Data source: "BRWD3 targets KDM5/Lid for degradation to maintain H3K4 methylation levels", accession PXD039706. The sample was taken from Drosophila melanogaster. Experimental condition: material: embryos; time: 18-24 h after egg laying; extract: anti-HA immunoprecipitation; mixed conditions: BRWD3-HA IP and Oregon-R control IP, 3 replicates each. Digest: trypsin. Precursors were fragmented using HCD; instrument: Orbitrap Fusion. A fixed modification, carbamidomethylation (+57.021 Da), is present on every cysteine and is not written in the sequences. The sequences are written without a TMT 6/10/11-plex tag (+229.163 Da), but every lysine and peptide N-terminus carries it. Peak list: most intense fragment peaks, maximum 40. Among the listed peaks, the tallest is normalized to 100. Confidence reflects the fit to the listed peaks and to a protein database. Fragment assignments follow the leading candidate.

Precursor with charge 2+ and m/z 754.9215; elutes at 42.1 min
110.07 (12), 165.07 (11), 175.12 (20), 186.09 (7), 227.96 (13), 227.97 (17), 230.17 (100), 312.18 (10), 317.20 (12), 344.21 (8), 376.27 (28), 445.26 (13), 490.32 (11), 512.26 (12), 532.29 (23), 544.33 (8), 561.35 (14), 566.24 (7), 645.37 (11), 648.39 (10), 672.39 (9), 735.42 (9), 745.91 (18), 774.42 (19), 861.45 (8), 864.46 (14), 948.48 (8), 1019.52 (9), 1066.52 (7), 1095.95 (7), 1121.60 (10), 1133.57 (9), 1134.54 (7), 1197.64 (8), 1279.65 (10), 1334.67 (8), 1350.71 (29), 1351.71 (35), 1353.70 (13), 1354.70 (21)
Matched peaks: 376.27 is y1 +K, 490.32 is y2 +N, 561.35 is y3 +A, 648.39 is y4 +S, 735.42 is y5 +S, 864.46 is y6 +E, 1121.60 is y9 +GSL, 317.20 is b1 +S, 445.26 is b3 +AG, 532.29 is b4 +S, 645.37 is b5 +L, 774.42 is b6 +E, 861.45 is b7 +S, 948.48 is b8 +S, 1019.52 is b9 +A, 1133.57 is b10 +N, 544.33 is y3-NH3, 745.91 is prec-H2O 2+, 230.17 is intact tag
Hits: {"SAGSLESSANK": 0.99}
Elemental formula: C57[13C]8H111N15[15N]2O23; Monoisotopic mass: 1507.8248 Da; Error: +2.4 ppm; Intensity explained: 55%; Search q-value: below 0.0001; From protein: GTPase-activating protein (RasGAP1, P48423); Location: 354-364; Taxon: Drosophila melanogaster